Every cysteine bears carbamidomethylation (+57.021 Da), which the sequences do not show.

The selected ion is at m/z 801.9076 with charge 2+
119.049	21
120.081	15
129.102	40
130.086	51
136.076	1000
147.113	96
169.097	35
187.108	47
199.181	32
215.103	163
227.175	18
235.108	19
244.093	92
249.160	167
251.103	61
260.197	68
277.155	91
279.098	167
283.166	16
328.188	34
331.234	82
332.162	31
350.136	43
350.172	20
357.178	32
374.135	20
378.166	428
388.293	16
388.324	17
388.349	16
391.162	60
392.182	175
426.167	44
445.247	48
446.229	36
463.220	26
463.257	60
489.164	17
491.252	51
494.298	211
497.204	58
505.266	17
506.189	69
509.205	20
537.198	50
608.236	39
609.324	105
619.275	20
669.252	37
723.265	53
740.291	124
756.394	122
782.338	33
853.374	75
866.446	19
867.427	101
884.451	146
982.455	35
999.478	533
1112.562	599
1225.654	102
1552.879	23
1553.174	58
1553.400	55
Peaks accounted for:
imm F	120.081
y1-H2O	129.102
y1-NH3	130.086
imm Y	136.076
y1	147.113
a2	187.108
internal LL-CO	199.181
b2	215.103
internal LL	227.175
internal YA	235.108
internal DQ	244.093
internal YL-CO	249.160
internal DY-CO	251.103
y2	260.197
internal YL	277.155
internal DY	279.098
y3	331.234
internal DYA	350.136
a3	350.172
internal LDQ	357.178
b3	378.166
internal DQF	391.162
internal DYL	392.182
internal FDY	426.167
internal DYAI	463.220
a4	463.257
b4	491.252
y4	494.298
internal FDYA	497.204
internal DYLL	505.266
internal DQFD	506.189
y5	609.324
y6	756.394
y7-H2O	866.446
y7-NH3	867.427
y7	884.451
y8-NH3	982.455
y8	999.478
y9	1112.562
y10	1225.654
Best match: VDYLLDQFDYAIK
Estimated probability: 0.99
Protein match: 2-hydroxyacyl-CoA dehydratase subunit D (fldB, A0A0B7GS50)
Observed mass: 1601.801 Da
Order not fixed by the main ion series: V1-D2

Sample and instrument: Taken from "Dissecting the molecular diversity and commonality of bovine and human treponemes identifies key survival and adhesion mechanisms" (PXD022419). The sample: organism: Treponema phagedenis; material: cell pellet. Digest: trypsin. Acquisition instrument: Q Exactive.